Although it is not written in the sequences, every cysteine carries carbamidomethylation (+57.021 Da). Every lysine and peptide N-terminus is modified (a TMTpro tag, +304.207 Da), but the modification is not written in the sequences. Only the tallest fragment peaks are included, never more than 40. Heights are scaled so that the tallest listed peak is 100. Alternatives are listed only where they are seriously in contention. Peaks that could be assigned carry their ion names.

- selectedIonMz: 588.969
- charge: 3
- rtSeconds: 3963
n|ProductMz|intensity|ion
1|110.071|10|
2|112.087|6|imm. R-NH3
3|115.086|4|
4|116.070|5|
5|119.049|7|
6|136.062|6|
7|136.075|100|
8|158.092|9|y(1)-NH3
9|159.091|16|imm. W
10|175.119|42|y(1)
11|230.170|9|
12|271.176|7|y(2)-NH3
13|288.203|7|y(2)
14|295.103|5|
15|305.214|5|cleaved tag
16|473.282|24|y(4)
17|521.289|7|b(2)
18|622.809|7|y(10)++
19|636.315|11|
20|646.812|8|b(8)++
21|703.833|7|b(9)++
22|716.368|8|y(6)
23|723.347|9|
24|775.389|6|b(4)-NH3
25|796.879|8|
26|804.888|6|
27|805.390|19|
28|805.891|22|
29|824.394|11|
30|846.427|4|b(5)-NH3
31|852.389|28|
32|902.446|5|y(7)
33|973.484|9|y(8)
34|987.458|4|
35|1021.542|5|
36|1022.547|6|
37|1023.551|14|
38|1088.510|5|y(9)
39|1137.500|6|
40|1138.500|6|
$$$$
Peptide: TDRDAWQDNALR
Match probability: 99%
Other candidates: n/a
Modifications: only the fixed ones; Monoisotopic mass: 1763.8875 Da; Intensity explained: 38%; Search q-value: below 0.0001; Source protein: Microtubule-actin cross-linking factor 1, isoforms 1/2/3/4/5 (MACF1, Q9UPN3); Residues: 1079-1090; Protein's organism: Homo sapiens

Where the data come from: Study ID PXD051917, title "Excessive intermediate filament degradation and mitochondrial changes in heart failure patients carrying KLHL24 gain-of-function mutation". This sample is of Homo sapiens origin. Digestion was done with trypsin. Instrument: Orbitrap Exploris 480 (fragmentation by HCD).